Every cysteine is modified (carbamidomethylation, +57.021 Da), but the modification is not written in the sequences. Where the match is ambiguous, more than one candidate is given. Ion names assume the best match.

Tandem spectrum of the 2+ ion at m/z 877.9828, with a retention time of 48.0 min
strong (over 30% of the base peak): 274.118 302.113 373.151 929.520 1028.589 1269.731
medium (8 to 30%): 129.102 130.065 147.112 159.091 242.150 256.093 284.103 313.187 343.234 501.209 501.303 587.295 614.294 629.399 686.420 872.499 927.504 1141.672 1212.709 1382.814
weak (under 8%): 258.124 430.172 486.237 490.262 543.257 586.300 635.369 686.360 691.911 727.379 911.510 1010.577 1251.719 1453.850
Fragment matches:
y1-H2O	129.102
y1	147.112
W immonium	159.091
int. AIG	242.150
int. WA	258.124
a2	274.118
b2-H2O	284.103
b2	302.113
int. AIGA	313.187
y3	343.234
b3	373.151
b4	486.237
y5	501.303
b5	543.257
a6	586.300
b6	614.294
y6	629.399
y13++	635.369
y7	686.420
y14++	691.911
b7	727.379
y8	872.499
y9-H2O	911.510
y9	929.520
y10-H2O	1010.577
y10	1028.589
y11	1141.672
y12	1212.709
y13-H2O	1251.719
y13	1269.731
y14	1382.814
y15	1453.850
Ranking:
  DWAIGAIVGWGKGTPVK [99%]
Monoisotopic mass: 1753.9515 Da | Mass error: -0.3 ppm | Intensity explained: 87% | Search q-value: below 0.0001 | Protein: Outer membrane protein beta-barrel domain-containing protein (CTI16_07060, A0A2G8I5Q7)

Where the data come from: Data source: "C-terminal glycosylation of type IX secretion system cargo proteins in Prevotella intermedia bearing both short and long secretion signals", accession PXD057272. The sample is from Prevotella intermedia ATCC 25611 = DSM 20706. Sample details: strain: ATCC 25611; medium: brain-heart infusion and tryptic soy broth with hemin, vitamin K and cysteine; time: 24 h growth. Proteolysis was carried out with trypsin. Note that the instrument was Orbitrap Fusion Lumos.